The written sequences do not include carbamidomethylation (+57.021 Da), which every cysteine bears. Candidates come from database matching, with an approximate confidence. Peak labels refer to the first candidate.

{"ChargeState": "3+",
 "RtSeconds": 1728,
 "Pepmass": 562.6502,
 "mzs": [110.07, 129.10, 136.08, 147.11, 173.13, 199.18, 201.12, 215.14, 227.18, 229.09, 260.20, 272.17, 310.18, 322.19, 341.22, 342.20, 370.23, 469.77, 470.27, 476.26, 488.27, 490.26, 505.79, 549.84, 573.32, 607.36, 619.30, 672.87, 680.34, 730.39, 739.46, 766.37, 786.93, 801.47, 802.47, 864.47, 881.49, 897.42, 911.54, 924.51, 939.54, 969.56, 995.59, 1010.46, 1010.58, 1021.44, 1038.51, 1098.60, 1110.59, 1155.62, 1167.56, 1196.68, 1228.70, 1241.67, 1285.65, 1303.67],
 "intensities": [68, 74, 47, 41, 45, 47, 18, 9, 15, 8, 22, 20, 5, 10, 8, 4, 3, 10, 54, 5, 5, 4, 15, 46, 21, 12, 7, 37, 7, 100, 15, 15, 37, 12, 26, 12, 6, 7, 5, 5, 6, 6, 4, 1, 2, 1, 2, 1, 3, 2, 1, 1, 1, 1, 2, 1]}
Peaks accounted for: a2 199.18; b2 227.18; b3 342.20; y9++ 549.84; y10++ 607.36; y11++ 672.87; y12++ 730.39; y13++ 786.93; y7-NH3 911.54; y10-NH3 1196.68
Peptide call: LLDMDGIIVEKQRR [strong, 90%]
Modifications: none | Elemental formula: C72H128N22O22S | Theoretical neutral mass: 1684.9294 Da | Bonds covered: 5 of 13 | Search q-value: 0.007 | Protein: Eukaryotic translation initiation factor 3 subunit A (EIF3A, Q14152) | Species: Homo sapiens

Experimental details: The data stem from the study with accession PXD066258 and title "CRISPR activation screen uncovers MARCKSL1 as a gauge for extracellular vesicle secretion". The sample is from Homo sapiens. The protease used was trypsin. The spectra were recorded with HCD fragmentation.